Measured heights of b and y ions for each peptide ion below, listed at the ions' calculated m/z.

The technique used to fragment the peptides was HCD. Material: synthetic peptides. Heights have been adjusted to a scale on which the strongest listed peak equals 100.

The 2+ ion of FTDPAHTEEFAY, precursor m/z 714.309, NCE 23
182.081 100 y1
249.123 22 b2
253.118 84 y2
364.150 20 b3
400.187 12 y3
450.198 2 b8²⁺
461.203 1 b4
514.720 21 b9²⁺
529.229 3 y4
532.240 3 b5
532.738 3 y9²⁺
588.254 66 b10²⁺
590.251 1 y10²⁺
623.772 91 b11²⁺
640.775 1 y11²⁺
658.272 1 y5
669.299 10 b6
759.320 2 y6
770.347 4 b7
896.378 3 y7
899.389 12 b8
967.416 1 y8
1028.432 54 b9
1064.468 28 y9
1175.500 81 b10
1179.495 22 y10
1246.537 73 b11
1280.543 3 y11

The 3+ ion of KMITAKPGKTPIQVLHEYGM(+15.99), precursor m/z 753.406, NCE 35
166.053 100 y1
223.075 76 y2
260.143 25 b2
373.227 37 b3
386.138 26 y3
474.274 12 b4
478.292 12 b9²⁺
515.181 9 y4
528.815 16 b10²⁺
545.312 36 b5
577.342 6 b11²⁺
601.797 9 y10²⁺
633.884 4 b12²⁺
652.240 39 y5
673.407 31 b6
744.879 5 y13²⁺
747.447 10 b14²⁺
765.324 20 y6
793.406 10 y14²⁺
803.989 11 b15²⁺
827.481 5 b8
857.453 6 y15²⁺
864.392 11 y7
872.519 6 b16²⁺
943.496 5 y17²⁺
992.451 13 y8
1000.038 5 y18²⁺
1056.623 12 b10
1105.535 6 y9
1202.587 17 y10

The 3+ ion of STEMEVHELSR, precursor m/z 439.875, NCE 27
175.119 49 y1
189.087 35 b2
262.151 8 y2
321.172 30 y5²⁺
370.706 24 y6²⁺
375.235 18 y3
435.227 29 y7²⁺
500.748 96 y8²⁺
504.278 40 y4
565.269 100 y9²⁺
615.793 18 y10²⁺
641.337 58 y5
740.405 24 y6
869.448 15 y7

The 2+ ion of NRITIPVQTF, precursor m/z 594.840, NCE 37
166.086 39 y1
267.134 26 y2
271.151 7 b2
348.214 9 b6²⁺
384.235 2 b3
395.193 3 y3
485.283 24 b4
591.314 5 y5
598.367 100 b5
695.420 5 b6
794.488 55 b7
922.547 30 b8

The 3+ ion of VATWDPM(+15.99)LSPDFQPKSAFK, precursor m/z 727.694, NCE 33
147.113 12 y1
171.113 49 b2
272.160 25 b3
294.181 18 y2
339.203 5 y6²⁺
365.218 6 y3
452.250 21 y4
458.240 1 b4
476.766 8 y8²⁺
534.280 2 y9²⁺
573.267 7 b5
580.345 3 y5
582.806 23 y10²⁺
626.322 19 y11²⁺
670.320 1 b6
677.398 98 y6
682.864 7 y12²⁺
756.382 7 y13²⁺
804.908 72 y14²⁺
817.355 3 b7
862.422 9 y15²⁺
930.439 2 b8
952.525 23 y8
955.461 2 y16²⁺
1005.985 1 y17²⁺
1067.552 9 y9
1164.605 100 y10
1251.637 45 y11
1364.721 24 y12
1511.756 1 y13
1608.809 2 y14

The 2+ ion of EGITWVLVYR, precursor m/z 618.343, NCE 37
175.119 24 y1
187.071 27 b2
300.155 7 b3
338.182 22 y2
401.203 4 b4
437.251 26 y3
550.335 78 y4
587.282 1 b5
649.403 100 y5
686.351 1 b6
835.482 76 y6
936.530 80 y7
1049.614 3 y8
1106.636 3 y9

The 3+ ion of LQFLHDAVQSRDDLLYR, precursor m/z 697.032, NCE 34
175.119 40 y1
242.150 82 b2
338.182 4 y2
389.218 30 b3
451.266 4 y3
519.272 2 y8²⁺
564.350 38 y4
583.302 3 y9²⁺
632.836 7 y10²⁺
668.354 74 y11²⁺
679.377 17 y5
725.868 67 y12²⁺
754.388 3 b6
763.373 4 b13²⁺
794.397 100 y13²⁺
794.404 100 y6
819.915 2 b14²⁺
825.425 3 b7
850.939 51 y14²⁺
876.457 2 b15²⁺
924.474 90 y15²⁺
988.503 5 y16²⁺

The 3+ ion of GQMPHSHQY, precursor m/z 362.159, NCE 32
104.051 49 M immonium
182.081 100 y1
186.087 57 b2
224.103 13 y3²⁺
310.140 23 y2
336.148 55 y5²⁺
384.675 53 y6²⁺
447.199 34 y3
450.195 10 y7²⁺
534.231 32 y4
671.290 43 y5
768.342 44 y6

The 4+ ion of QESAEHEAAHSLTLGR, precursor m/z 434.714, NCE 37
175.119 26 y1
223.640 1 y4²⁺
232.140 20 y2
258.108 1 b2
345.224 33 y3
364.156 2 b10³⁺
392.227 16 y7²⁺
397.879 5 y11³⁺
427.746 3 y8²⁺
440.893 1 y12³⁺
446.272 100 y4
463.264 4 y9²⁺
464.572 1 y13³⁺
493.583 1 y14³⁺
527.786 5 y10²⁺
559.356 43 y5
596.315 8 y11²⁺
646.388 79 y6
660.836 1 y12²⁺
783.447 10 y7
854.484 5 y8
925.521 11 y9
1054.564 7 y10

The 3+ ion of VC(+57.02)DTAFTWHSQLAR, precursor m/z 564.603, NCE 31
175.119 25 y1
246.156 7 y2
260.106 34 b2
356.198 20 y6²⁺
359.240 4 y3
375.133 8 b3
449.238 13 y7²⁺
487.299 12 y4
499.762 25 y8²⁺
573.296 58 y9²⁺
574.331 60 y5
608.815 39 y10²⁺
659.339 63 y11²⁺
711.390 72 y6
716.852 100 y12²⁺
796.867 72 y13²⁺
897.469 57 y7
998.517 55 y8
1145.585 25 y9
1216.622 7 y10
1317.670 2 y11

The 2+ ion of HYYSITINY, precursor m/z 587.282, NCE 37
182.081 47 y1
296.124 21 y2
301.130 100 b2
383.182 3 b6²⁺
464.193 30 b3
551.225 39 b4
664.309 13 b5
765.357 15 b6